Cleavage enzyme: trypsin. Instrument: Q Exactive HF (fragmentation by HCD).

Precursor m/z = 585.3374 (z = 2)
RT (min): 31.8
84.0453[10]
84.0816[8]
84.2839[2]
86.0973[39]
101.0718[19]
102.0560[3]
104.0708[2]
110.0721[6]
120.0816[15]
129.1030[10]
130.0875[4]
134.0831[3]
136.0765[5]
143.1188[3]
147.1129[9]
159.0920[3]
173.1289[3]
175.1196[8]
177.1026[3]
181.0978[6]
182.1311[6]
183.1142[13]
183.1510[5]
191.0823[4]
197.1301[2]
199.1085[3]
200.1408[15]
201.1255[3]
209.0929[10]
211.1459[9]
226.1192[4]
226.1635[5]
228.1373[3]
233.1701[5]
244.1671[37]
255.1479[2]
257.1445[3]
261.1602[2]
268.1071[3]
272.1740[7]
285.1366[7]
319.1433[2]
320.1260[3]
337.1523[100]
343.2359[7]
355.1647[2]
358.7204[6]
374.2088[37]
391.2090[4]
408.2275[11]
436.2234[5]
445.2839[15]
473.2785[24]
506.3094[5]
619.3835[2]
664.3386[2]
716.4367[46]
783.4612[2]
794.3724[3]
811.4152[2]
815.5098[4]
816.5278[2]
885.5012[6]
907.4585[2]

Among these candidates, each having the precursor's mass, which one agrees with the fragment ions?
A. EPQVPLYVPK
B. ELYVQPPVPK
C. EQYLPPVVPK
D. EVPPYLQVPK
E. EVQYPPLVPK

Select A (EPQVPLYVPK). The number of matched b and y ions is 8 for A, 3 for B, 3 for C, 3 for D and 3 for E.

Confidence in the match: 99%
Marked peaks:
147.1129 → y1
244.1671 → y2
343.2359 → y3
619.3835 → y5
716.4367 → y6
358.7204 → y6++
815.5098 → y7
355.1647 → b3
129.1030 → y1-H2O
130.0875 → y1-NH3
209.0929 → b2-H2O
337.1523 → b3-H2O
436.2234 → b4-H2O
102.0560 → a1
199.1085 → a2
183.1510 → PL-CO internal
197.1301 → VP internal
200.1408 → QV-CO internal
211.1459 → PL internal
226.1192 → PQ internal
228.1373 → QV internal
374.2088 → PLY internal
473.2785 → VPLY internal
84.0453 → imm(E-H2O)
84.0816 → imm(K-NH3)
86.0973 → imm(L/I)
101.0718 → imm(Q)
136.0765 → imm(Y)